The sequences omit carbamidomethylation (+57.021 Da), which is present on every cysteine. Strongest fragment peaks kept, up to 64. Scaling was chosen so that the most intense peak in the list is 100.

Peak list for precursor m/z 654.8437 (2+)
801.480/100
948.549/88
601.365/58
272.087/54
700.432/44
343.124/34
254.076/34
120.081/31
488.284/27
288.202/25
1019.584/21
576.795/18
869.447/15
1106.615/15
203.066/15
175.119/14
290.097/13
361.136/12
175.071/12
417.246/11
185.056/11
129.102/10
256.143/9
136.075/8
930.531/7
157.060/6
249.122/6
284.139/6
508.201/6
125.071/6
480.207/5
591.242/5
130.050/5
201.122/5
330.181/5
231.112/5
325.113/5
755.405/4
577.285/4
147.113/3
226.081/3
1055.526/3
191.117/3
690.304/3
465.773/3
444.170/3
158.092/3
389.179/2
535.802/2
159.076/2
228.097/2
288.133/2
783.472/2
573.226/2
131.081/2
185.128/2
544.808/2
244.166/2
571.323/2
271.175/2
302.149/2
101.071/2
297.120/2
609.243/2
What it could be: {"DSSAFTVLAELR": "99%"}
Modifications: none; Chemical formula: C57H93N15O20; Theoretical neutral mass: 1307.6721 Da; Precursor mass error: +0.5 ppm; Matched intensity: 79%; Cleavages seen: 10 of 11; Stretches of unproven order: D1-S2
Peak identities: [(120.081, "imm(F)"), (131.081, "SA-CO internal"), (158.092, "y1-NH3"), (159.076, "SA internal"), (175.071, "a2"), (175.119, "y1"), (185.056, "b2-H2O"), (185.128, "LA internal"), (201.122, "TV internal"), (203.066, "b2"), (231.112, "FT-H2O internal"), (249.122, "FT internal"), (271.175, "y2-NH3"), (272.087, "b3-H2O"), (288.202, "y2"), (290.097, "b3"), (343.124, "b4-H2O"), (361.136, "b4"), (417.246, "y3"), (465.773, "y8-H2O++"), (480.207, "a5"), (488.284, "y4"), (508.201, "b5"), (544.808, "y10-H2O++"), (591.242, "b6-H2O"), (601.365, "y5"), (690.304, "b7-H2O"), (700.432, "y6"), (783.472, "y7-H2O"), (801.480, "y7"), (930.531, "y8-H2O"), (948.549, "y8"), (1019.584, "y9"), (1106.615, "y10")]

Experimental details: Material from Homo sapiens was analysed. Tryptic peptide digest (20 ug), online 2D-RP/RPLC with first-dimension fractions concatenated or not, 10 fractions alternating between two trap/analytical columns, 360 min gradients, Q Exactive LC-MS/MS. Sample conditions: fraction: 08. Acquired with HCD fragmentation.